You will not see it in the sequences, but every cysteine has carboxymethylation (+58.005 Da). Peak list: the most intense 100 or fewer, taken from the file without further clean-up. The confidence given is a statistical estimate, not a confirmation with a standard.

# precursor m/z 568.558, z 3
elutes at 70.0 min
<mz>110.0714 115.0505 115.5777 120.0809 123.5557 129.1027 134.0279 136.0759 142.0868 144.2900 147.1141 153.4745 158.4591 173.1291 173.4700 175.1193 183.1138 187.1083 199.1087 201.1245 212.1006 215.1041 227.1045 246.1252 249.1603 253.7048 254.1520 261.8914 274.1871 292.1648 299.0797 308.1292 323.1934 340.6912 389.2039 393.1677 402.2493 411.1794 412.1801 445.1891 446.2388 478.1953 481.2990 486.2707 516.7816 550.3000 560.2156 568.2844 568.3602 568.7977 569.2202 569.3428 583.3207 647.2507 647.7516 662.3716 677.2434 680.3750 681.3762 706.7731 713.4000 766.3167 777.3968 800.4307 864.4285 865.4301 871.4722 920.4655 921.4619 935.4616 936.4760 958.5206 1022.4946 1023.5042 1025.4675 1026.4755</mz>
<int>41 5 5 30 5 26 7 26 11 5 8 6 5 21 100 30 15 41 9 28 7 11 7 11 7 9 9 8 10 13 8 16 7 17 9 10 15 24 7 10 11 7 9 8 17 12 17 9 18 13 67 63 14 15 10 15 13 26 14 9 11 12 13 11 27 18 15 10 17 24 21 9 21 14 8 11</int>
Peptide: SWHPEEFNCAHCK
Match confidence: almost certain, 99%
Modified residues: only the fixed ones
Chemical formula: C73H98N20O24S2
Explained intensity: 19%
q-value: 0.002
Source protein: PDZ and LIM domain protein 5 (PDLIM5, Q96HC4)
Peak labels: H immonium (110.0714); F immonium (120.0809); y(1)-H2O (129.1027); y(1) (147.1141); a(2) (246.1252); y(2) (308.1292); b(3)-H2O (393.1677); b(3) (411.1794); b(3) 13C (412.1801); y(3) (445.1891); y(10) 2+ (647.2507); y(10) 2+ 13C (647.7516); y(5) (677.2434); y(11)-H2O 2+ (706.7731); b(6) (766.3167)

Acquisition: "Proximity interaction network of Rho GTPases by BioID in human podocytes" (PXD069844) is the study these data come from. The sample was prepared from Homo sapiens. The sample: material: immortalized podocytes, streptavidin pulldown; treatment: BioID bait Rac1; genotype: wild type. The peptides come from proteins digested with trypsin. Spectrometer: Orbitrap Fusion.